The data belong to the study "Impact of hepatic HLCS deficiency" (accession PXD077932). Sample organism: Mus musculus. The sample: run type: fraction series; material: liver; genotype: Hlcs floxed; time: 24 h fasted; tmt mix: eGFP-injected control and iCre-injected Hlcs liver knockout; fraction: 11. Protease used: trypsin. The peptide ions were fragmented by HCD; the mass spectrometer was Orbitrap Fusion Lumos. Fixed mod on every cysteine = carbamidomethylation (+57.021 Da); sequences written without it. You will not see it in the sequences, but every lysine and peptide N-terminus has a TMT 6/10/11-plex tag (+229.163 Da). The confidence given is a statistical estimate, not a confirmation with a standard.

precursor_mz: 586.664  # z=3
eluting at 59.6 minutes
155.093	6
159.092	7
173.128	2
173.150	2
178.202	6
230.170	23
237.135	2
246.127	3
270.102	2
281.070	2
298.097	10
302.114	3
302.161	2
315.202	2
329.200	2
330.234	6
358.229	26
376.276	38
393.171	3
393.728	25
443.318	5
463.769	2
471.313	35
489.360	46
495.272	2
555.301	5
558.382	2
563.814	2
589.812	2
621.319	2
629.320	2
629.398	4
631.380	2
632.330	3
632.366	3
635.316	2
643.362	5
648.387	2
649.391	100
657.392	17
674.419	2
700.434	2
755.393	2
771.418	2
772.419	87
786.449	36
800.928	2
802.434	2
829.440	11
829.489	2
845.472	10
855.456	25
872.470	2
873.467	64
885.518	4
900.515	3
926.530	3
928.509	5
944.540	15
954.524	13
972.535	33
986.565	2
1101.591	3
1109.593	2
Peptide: QLWDTVHCLK
Est. probability: 99%
Competing matches: n/a
Mods: only the fixed ones; Elemental formula: C74[13C]8H130N18[15N]2O20S; Explained intensity: 88%; Protein: Glycogen [starch] synthase, liver (Gys2, Q8VCB3); Organism: Mus musculus; Measured neutral mass: 1756.970 Da; Stretches of unproven order: none
Labelled peaks:
155.093	6 unassigned
159.092	7 W immonium
173.128	2 unassigned
173.150	2 unassigned
178.202	6 unassigned
230.170	23 intact tag
237.135	2 internal VH
246.127	3 unassigned
270.102	2 internal HC-CO
281.070	2 unassigned
298.097	10 internal HC
302.114	3 internal WD
302.161	2 unassigned
315.202	2 unassigned
329.200	2 unassigned
330.234	6 a1+
358.229	26 b1+
376.276	38 y1+
393.171	3 unassigned
393.728	25 y4++
443.318	5 a2+
463.769	2 unassigned
471.313	35 b2+
489.360	46 y2+
495.272	2 unassigned
555.301	5 b7++
558.382	2 unassigned
563.814	2 unassigned
589.812	2 unassigned
621.319	2 unassigned
629.320	2 unassigned
629.398	4 a3+
631.380	2 y3-H2O+
632.330	3 unassigned
632.366	3 y3-NH3+
635.316	2 b8++
643.362	5 unassigned
648.387	2 unassigned
649.391	100 y3+
657.392	17 b3+
674.419	2 unassigned
700.434	2 unassigned
755.393	2 b4-NH3+
771.418	2 unassigned
772.419	87 b4+
786.449	36 y4+
800.928	2 unassigned
802.434	2 unassigned
829.440	11 unassigned
829.489	2 unassigned
845.472	10 a5+
855.456	25 b5-H2O+
872.470	2 unassigned
873.467	64 b5+
885.518	4 y5+
900.515	3 unassigned
926.530	3 unassigned
928.509	5 unassigned
944.540	15 a6+
954.524	13 b6-H2O+
972.535	33 b6+
986.565	2 y6+
1101.591	3 y7+
1109.593	2 b7+